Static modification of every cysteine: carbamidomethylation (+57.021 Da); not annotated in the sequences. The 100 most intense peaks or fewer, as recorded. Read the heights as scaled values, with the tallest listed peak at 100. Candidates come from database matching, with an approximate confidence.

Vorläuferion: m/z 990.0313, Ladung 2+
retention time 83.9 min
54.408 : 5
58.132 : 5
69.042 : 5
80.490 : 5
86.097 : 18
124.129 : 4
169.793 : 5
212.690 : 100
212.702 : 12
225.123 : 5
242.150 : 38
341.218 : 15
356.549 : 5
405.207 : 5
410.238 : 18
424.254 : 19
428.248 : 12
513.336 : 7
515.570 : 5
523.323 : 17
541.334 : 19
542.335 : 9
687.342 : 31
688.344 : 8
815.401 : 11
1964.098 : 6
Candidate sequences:
- IQVSLPEGQIVQPGQETR - 90%
Modifications: none
Molecular formula: C85H143N25O29
Calculated monoisotopic mass: 1978.0484 Da
Precursor error: -0.2 ppm
Cleavages seen: 7 of 17
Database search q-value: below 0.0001
Species: Cryptococcus neoformans
Neutral mass: 1978.048 Da
Order taken from the database: I1-Q2, P6-V11, P13-Q15, E16-R18
Marked peaks: 242.150: b2; 687.342: y6; 541.334: b5; 86.097: immonium L/I; 410.238: b4-H2O; 523.323: b5-H2O; 341.218: b3; 428.248: b4; 815.401: y7; 542.335: b5 iso1; 688.344: y6 iso1; 513.336: a5; 405.207: y3; 225.123: b2-NH3

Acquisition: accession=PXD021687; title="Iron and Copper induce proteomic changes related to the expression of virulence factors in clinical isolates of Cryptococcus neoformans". Species: Cryptococcus neoformans VNI. Recorded for this sample: strain: clinical isolate 2807 (VNI); material: cytoplasmic protein extract of yeast cells; medium: minimal medium. Digestion protease: trypsin. The instrument in this experiment was Q Exactive HF.